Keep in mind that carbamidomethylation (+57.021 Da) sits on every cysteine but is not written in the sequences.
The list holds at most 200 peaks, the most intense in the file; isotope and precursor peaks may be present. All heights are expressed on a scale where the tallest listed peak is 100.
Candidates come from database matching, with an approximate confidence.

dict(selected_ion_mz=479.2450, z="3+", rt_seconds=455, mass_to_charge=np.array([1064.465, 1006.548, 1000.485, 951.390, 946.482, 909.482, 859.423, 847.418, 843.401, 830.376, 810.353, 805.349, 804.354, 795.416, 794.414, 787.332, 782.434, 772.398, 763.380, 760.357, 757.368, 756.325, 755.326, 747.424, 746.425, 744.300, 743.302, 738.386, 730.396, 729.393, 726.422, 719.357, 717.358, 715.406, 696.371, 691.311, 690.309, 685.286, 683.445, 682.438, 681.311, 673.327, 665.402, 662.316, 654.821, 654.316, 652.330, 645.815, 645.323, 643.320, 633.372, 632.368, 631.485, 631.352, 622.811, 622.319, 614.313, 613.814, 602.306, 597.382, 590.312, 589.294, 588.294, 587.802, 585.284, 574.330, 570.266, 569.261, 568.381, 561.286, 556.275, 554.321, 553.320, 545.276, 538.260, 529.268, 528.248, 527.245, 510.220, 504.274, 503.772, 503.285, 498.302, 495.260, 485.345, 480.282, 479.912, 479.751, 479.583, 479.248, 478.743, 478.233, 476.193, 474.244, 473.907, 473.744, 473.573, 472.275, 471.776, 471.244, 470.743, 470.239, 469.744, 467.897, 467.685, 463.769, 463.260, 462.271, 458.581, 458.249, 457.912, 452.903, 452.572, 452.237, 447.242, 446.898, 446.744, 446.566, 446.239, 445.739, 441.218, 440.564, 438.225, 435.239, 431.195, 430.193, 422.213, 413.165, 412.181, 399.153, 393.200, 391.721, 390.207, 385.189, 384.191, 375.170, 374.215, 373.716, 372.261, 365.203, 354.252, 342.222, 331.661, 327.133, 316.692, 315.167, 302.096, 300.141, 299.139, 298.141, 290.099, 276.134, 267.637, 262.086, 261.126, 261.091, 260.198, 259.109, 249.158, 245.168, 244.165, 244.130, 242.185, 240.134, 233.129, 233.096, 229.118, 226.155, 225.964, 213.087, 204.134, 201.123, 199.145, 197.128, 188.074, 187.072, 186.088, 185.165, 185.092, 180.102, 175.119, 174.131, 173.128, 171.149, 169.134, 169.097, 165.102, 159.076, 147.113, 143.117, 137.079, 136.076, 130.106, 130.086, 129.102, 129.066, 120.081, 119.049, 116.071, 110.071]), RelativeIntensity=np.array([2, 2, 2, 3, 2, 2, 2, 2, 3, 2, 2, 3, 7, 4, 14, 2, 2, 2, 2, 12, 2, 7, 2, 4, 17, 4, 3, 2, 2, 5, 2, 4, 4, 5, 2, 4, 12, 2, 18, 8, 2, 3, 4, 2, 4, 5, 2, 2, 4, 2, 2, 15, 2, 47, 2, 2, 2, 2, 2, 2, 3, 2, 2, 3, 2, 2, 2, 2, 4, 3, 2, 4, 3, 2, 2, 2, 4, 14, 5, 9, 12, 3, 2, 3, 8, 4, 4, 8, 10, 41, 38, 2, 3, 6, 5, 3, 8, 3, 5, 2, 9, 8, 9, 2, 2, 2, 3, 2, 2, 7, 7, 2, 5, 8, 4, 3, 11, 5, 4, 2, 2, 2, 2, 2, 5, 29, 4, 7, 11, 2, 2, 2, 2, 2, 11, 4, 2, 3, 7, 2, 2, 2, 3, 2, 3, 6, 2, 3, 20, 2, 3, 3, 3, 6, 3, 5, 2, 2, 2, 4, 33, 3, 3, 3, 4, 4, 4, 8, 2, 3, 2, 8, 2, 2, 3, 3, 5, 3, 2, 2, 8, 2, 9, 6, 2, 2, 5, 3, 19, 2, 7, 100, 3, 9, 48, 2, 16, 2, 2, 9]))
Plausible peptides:
* KGEDPYNM(+15.99)LKPK, probability 99%
Modified residues: oxidation on M8; Calculated mass: 1434.7177 Da; Intensity explained: 51%; Cleavages seen: 10 of 11; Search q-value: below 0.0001; Residues the ladder does not order: G2-E3
Assigned peaks:
* 129.102 = y1-H2O
* 130.086 = y1-NH3
* 130.106 = y1-H2O 13C
* 136.076 = immonium Y
* 137.079 = immonium Y 13C
* 147.113 = y1
* 159.076 = internal-GE-CO
* 169.097 = b2-NH3
* 185.092 = internal-DP-CO
* 187.072 = internal-GE
* 213.087 = internal-DP
* 226.155 = y2-H2O
* 233.129 = internal-PY-CO
* 242.185 = internal-LK
* 244.165 = y2
* 245.168 = y2 13C
* 261.126 = internal-PY
* 262.086 = internal-NM(+15.99)
* 298.141 = b3-NH3
* 302.096 = internal-GED
* 315.167 = b3
* 316.692 = y5^2
* 354.252 = y3-H2O
* 365.203 = y6-NH3^2
* 372.261 = y3
* 373.716 = y6^2
* 374.215 = y6^2 13C
* 375.170 = internal-NM(+15.99)L
* 399.153 = internal-GEDP
* 412.181 = b4-H2O
* 413.165 = b4-NH3
* 430.193 = b4
* 431.195 = b4 13C
* 457.912 = parent-CH4SO^3
* 458.249 = parent-CH4SO^3 13C
* 458.581 = parent-CH4SO^3 13C2
* 467.685 = b8-NH3^2
* 471.776 = y8-CH4SO^2
* 472.275 = y8-CH4SO^2 13C
* 473.573 = parent-NH3^3
* 473.907 = parent-NH3^3 13C
* 474.244 = parent-NH3^3 13C2
* 476.193 = b8^2
* 479.248 = parent^3
* 479.583 = parent^3 13C
* 485.345 = y4
* 495.260 = y8-NH3^2
* 503.772 = y8^2
* 504.274 = y8^2 13C
* 510.220 = b5-NH3
* 527.245 = b5
* 528.248 = b5 13C
* 561.286 = y9^2
* 568.381 = y5-CH4SO
* 622.319 = y11-CH4SO^2
* 645.323 = b11^2
* 645.815 = y11-NH3^2
* 654.316 = y11^2
* 654.821 = y11^2 13C
* 662.316 = a6
* 690.309 = b6
* 691.311 = b6 13C
* 729.393 = y6-NH3
* 730.396 = y6-NH3 13C
* 746.425 = y6
* 747.424 = y6 13C
* 763.380 = internal-PYNM(+15.99)LK
* 787.332 = b7-NH3
* 804.354 = b7
* 909.482 = y7
* 951.390 = b8
* 1006.548 = y8
* 1064.465 = b9

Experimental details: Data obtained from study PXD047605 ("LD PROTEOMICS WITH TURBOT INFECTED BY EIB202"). The origin of the sample is Scophthalmus maximus. Sample details: material: liver lipid droplets; time: 48 hours post-injection; treatment: PBS injection (control). The protease used was trypsin. Recorded with HCD fragmentation (instrument: Q Exactive HF).